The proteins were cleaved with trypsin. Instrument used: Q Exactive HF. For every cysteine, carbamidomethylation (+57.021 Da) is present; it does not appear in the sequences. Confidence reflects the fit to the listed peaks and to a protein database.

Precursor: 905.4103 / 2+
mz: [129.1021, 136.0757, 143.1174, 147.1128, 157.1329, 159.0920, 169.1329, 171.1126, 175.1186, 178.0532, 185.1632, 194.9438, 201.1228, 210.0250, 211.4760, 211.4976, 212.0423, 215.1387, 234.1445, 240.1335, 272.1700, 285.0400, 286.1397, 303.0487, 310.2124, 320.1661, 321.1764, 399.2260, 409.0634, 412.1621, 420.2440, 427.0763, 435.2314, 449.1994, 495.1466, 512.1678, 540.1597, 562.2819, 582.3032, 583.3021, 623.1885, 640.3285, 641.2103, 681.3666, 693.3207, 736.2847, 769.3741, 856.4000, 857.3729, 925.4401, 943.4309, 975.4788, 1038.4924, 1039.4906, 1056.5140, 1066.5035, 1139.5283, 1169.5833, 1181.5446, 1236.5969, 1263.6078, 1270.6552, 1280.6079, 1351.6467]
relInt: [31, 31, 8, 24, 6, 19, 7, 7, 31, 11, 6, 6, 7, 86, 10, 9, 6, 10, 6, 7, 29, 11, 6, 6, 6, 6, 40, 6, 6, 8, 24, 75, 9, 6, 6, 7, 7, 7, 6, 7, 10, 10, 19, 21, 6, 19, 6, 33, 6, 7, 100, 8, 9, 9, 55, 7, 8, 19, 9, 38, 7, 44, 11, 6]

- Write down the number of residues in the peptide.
  The peptide is 15 residues long.

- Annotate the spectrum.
  y1 +R	175.1186
y2 +P	272.1700
y3 +Y	435.2314
y4 +F	582.3032
y5 +V	681.3666
y8 +NQD	1038.4924
y9 +T	1139.5283
y10 +P	1236.5969
imm. Y	136.0757
imm. W	159.0920
y8 isotope	1039.4906

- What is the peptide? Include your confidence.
  WSADNPTNQDVFYPR
Match confidence: 99%

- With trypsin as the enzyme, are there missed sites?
  No missed sites.

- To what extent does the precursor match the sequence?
  Theoretical m/z 905.4132; mass error -3.2 ppm.

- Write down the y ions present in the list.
  y1, y2, y3, y4, y5, y8, y9 and y10.

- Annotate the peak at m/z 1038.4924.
  What appears at m/z 1038.4924 is y8, namely the last 8 residues (NQDVFYPR), charge 1+.